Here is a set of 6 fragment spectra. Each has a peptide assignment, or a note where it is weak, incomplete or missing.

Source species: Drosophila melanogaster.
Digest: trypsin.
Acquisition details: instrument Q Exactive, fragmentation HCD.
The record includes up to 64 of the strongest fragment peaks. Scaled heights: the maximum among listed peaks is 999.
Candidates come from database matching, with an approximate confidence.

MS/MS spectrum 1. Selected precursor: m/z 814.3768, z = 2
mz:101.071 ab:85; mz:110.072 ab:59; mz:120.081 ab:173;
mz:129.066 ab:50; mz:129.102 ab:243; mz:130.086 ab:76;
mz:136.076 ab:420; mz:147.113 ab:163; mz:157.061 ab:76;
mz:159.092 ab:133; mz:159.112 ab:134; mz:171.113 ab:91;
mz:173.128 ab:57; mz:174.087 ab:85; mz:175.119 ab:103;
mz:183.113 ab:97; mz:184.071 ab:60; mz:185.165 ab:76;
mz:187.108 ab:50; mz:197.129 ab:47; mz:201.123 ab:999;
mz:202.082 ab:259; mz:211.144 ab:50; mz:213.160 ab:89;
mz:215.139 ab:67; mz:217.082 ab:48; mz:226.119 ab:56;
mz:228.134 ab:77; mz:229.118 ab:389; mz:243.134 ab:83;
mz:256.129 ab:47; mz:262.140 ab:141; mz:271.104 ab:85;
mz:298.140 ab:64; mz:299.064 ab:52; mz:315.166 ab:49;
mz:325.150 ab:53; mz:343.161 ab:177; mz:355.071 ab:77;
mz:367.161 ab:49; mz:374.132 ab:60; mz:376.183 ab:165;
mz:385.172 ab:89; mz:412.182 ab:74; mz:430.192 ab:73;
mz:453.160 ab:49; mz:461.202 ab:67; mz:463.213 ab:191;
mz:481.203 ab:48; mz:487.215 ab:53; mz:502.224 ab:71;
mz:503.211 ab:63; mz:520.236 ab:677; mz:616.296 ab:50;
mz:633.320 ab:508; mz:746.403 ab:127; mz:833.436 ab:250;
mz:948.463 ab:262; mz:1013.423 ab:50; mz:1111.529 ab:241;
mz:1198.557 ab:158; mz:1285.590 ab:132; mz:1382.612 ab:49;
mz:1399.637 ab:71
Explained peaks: y1 +K at 147.113, y2 +D at 262.140, y3 +N at 376.183, y4 +S at 463.213, y5 +G at 520.236, y6 +L at 633.320, y7 +I at 746.403, y8 +S at 833.436, y9 +D at 948.463, y10 +Y at 1111.529, y11 +S at 1198.557, y12 +S at 1285.590, y13 +N at 1399.637, b2 +DL at 229.118, b3 +N at 343.161, b4 +S at 430.192, y1-H2O at 129.102, y1-NH3 at 130.086, y5-H2O at 502.224, y5-NH3 at 503.211, y6-NH3 at 616.296, y13-NH3 at 1382.612, b3-H2O at 325.150, b4-H2O at 412.182, a2 at 201.123, a3 at 315.166, internal-LG at 171.113, internal-NS-CO at 174.087, internal-NS-H2O at 184.071, internal-NS at 202.082, internal-LN at 228.134, internal-GSND at 374.132, internal-SSYD at 453.160, immonium Y at 136.076
Likeliest peptide: DLNSSYDSILGSNDK, 0.99

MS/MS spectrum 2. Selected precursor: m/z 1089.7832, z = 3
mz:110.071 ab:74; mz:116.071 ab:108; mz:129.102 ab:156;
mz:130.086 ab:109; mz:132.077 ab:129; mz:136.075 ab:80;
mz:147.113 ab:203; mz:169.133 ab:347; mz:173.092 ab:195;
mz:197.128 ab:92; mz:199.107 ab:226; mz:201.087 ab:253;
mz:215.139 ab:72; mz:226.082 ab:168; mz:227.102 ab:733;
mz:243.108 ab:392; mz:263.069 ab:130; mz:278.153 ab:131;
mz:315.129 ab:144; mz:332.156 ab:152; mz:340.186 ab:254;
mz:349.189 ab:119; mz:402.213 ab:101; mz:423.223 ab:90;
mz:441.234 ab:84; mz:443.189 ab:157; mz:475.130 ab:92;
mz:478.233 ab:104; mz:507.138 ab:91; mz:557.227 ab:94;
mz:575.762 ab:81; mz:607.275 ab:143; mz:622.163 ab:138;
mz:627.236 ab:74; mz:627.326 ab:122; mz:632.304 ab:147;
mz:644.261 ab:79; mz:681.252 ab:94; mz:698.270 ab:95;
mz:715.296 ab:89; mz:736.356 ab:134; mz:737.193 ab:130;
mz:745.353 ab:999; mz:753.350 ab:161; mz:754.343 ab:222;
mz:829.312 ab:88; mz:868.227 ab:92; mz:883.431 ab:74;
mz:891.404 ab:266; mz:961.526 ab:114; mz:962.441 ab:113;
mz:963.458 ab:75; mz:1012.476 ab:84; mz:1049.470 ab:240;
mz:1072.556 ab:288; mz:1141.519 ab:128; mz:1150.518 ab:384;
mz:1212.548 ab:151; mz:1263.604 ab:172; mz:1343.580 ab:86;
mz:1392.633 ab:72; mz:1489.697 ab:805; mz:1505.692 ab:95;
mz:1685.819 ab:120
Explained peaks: y1 +K at 147.113, y2 +M at 278.153, y3 +A at 349.189, y4 +E at 478.233, y5 +E at 607.275, y6 +F at 754.343, y7 +H at 891.404, y8 +A at 962.441, y9 +S at 1049.470, y10 +T at 1150.518, y10++ at 575.762, y11 +I at 1263.604, y11++ at 632.304, y12 +E at 1392.633, y13 +P at 1489.697, y13++ at 745.353, y15 +PV at 1685.819, b2 +AE at 201.087, b3 +N at 315.129, b4 +Q at 443.189, b5 +N at 557.227, b6 +S at 644.261, b7 +A at 715.296, y1-H2O at 129.102, y1-NH3 at 130.086, b6-NH3 at 627.236, b7-NH3 at 698.270, b8-NH3 at 829.312, a2 at 173.092, internal-PV-CO at 169.133, internal-PV at 197.128, internal-PE-CO at 199.107, internal-IT at 215.139, internal-PE at 227.102, internal-NQ at 243.108, internal-DM[Oxidation] at 263.069, internal-PEI at 340.186, internal-PVPE at 423.223, internal-PEIT at 441.234, internal-DEDD at 475.130, internal-DM[Oxidation]DE at 507.138, immonium H at 110.071
Likeliest peptide: AENQNSAMDM[Oxidation]DEDDPVPEITSAHFEEAMK, 0.75; AENQNSAM[Oxidation]DMDEDDPVPEITSAHFEEAMK, 0.20
Positional isomers that this scan does not fully resolve.

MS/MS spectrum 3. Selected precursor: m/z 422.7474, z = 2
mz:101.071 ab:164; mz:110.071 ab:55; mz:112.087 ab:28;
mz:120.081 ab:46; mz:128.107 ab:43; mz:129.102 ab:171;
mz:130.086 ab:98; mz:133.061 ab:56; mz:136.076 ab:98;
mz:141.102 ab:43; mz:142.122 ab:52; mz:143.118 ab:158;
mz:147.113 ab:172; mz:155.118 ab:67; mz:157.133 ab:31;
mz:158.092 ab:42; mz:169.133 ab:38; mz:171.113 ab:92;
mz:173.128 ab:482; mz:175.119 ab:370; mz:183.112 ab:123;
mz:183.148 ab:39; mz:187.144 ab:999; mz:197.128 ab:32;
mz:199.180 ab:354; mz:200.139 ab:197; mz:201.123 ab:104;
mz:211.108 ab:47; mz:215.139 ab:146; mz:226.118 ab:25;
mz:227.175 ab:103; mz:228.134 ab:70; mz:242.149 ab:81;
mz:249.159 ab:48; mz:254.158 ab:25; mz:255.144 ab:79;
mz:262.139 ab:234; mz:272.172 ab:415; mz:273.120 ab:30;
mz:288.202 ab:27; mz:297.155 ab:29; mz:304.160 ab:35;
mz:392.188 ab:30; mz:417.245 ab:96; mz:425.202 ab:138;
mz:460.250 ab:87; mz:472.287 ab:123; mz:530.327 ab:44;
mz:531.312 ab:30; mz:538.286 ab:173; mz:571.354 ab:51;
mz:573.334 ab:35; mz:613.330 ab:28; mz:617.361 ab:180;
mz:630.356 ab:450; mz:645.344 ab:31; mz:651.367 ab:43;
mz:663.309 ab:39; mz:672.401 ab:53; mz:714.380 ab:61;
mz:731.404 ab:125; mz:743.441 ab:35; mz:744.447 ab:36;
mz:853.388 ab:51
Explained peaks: y1 +R at 175.119, y4 +AVD at 460.250, y5 +I at 573.334, y6 +G at 630.356, y7 +I at 743.441, b2 +TI at 215.139, y1-NH3 at 158.092, y2-NH3 at 273.120, y6-NH3 at 613.330, b2-H2O at 197.128, a2 at 187.144, internal-GIA at 242.149, immonium R-NH3 at 112.087
Likeliest peptide: TIGIAVDR, 0.95
Another precursor seems to contribute: LNSLLER, charge 2, m/z 422.75; its peaks: b2 at 228.134, y2 at 304.160, y3 at 417.245, y4 at 530.327, y5 at 617.361, y6 at 731.404

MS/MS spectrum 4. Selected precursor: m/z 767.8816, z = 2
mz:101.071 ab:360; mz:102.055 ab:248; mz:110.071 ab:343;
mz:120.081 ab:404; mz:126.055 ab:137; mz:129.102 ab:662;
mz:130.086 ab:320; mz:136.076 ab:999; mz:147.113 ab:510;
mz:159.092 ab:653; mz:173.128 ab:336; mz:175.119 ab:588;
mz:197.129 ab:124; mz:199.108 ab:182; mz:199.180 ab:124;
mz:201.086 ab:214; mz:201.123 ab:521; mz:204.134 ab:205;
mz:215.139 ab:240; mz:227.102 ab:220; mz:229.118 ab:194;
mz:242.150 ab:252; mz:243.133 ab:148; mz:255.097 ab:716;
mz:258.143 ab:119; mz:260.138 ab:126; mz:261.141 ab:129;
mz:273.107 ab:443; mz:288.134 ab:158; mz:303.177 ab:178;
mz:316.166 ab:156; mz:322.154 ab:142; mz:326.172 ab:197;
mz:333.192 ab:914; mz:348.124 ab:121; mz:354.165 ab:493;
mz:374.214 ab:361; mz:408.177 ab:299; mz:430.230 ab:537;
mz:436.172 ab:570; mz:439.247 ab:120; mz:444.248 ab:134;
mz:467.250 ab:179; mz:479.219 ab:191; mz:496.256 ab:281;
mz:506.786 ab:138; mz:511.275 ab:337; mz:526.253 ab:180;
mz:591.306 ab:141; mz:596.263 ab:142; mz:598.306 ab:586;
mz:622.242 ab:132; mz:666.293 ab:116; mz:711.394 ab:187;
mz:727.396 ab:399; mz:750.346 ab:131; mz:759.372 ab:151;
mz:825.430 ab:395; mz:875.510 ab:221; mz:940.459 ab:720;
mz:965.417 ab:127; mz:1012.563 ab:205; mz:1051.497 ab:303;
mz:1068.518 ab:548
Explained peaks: y1 +R at 175.119, y2 +Q at 303.177, y3 +A at 374.214, y4 +H at 511.275, y5 +S at 598.306, y6 +L at 711.394, y7 +N at 825.430, y8 +D at 940.459, y9 +Q at 1068.518, y10++ +L at 591.306, b3 +[Gln->pyro-Glu]-QEL at 354.165, b4 +L at 467.250, y9-NH3 at 1051.497, y9-NH3++ at 526.253, a3 at 326.172, precursor-NH3++ at 759.372, immonium Q at 101.071, immonium E at 102.055, immonium H at 110.071
Likeliest peptide: [Gln->pyro-Glu]-QELLQDNLSHAQR, 0.99

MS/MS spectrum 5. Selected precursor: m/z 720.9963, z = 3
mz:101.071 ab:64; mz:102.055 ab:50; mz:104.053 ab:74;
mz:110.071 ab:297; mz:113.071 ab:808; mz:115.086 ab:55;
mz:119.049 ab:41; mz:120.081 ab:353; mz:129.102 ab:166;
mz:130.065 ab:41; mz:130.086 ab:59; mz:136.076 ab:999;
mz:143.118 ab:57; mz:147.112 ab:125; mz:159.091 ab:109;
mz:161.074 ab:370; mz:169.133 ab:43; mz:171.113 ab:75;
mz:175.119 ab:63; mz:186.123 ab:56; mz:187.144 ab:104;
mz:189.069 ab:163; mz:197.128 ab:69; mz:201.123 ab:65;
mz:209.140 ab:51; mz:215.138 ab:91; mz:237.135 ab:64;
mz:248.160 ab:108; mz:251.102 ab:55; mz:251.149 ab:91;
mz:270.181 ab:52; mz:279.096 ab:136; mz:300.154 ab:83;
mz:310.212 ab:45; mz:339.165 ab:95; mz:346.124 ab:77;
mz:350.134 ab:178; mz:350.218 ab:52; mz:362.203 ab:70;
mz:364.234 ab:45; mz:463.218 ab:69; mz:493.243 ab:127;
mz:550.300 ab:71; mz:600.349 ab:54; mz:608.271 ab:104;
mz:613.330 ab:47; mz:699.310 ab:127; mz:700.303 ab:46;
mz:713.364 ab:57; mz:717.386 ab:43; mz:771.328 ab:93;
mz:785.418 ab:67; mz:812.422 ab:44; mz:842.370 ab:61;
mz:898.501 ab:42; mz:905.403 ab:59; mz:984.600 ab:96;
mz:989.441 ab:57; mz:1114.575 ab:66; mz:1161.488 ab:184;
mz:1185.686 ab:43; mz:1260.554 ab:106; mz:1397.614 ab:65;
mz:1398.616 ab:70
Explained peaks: y1 +K at 147.112, y2 +T at 248.160, y3 +N at 362.203, y4 +M at 493.243, y5 +D at 608.271, y6 +Y at 771.328, y7 +A at 842.370, y8 +F at 989.441, y10 +GD at 1161.488, y11 +V at 1260.554, y12 +H at 1397.614, y12++ at 699.310, b2 +GM at 189.069, y1-H2O at 129.102, y1-NH3 at 130.086, a2 at 161.074, internal-HV-CO at 209.140, internal-HV at 237.135, internal-YD-CO at 251.102, internal-IH at 251.149, internal-YD at 279.096, internal-DAI at 300.154, internal-YDA at 350.134, internal-IHV at 350.218, internal-IIH at 364.234, internal-YDAI at 463.218, immonium M at 104.053, immonium H at 110.071, immonium F at 120.081, immonium Y at 136.076, y12 iso1 at 1398.616
Likeliest peptide: GMYDAIIHVGDFAYDMNTK, 0.99

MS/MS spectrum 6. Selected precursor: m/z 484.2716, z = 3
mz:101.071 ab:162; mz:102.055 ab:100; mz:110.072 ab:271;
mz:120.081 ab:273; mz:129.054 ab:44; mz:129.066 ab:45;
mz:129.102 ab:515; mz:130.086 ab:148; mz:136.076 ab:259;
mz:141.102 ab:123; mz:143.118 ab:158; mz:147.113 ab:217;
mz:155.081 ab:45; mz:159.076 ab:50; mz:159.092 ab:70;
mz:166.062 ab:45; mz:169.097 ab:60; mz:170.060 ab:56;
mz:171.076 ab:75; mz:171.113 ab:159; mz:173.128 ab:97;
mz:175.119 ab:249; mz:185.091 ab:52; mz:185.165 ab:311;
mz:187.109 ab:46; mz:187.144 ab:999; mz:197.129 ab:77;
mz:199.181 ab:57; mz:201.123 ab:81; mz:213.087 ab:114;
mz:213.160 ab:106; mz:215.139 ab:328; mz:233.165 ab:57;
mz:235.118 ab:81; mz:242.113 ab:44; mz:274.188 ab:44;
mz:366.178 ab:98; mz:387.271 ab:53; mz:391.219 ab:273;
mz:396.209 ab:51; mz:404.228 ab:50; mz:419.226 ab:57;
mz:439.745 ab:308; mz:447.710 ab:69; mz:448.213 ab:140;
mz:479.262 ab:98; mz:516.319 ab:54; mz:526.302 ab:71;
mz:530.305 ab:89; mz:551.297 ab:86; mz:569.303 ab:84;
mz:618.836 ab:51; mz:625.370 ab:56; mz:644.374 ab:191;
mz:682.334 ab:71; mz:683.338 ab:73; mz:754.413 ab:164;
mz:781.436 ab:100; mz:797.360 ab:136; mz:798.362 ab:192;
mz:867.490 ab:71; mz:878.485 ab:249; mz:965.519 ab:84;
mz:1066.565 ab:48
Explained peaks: y1 +R at 175.119, y2 +V at 274.188, y3 +I at 387.271, y4 +E at 516.319, y5 +Q at 644.374, y6 +H at 781.436, y6++ at 391.219, y7 +P at 878.485, y7++ at 439.745, y8 +S at 965.519, y9 +T at 1066.565, y10++ +A at 569.303, y11++ +V at 618.836, b2 +TL at 215.139, b2-H2O at 197.129, a2 at 187.144, internal-VA-CO at 143.118, internal-VA at 171.113, internal-SP at 185.091, internal-LV-CO at 185.165, internal-LV at 213.160, internal-PH at 235.118, immonium Q at 101.071, immonium E at 102.055, immonium H at 110.072
Likeliest peptide: TLVATSPHQEIVR, 0.99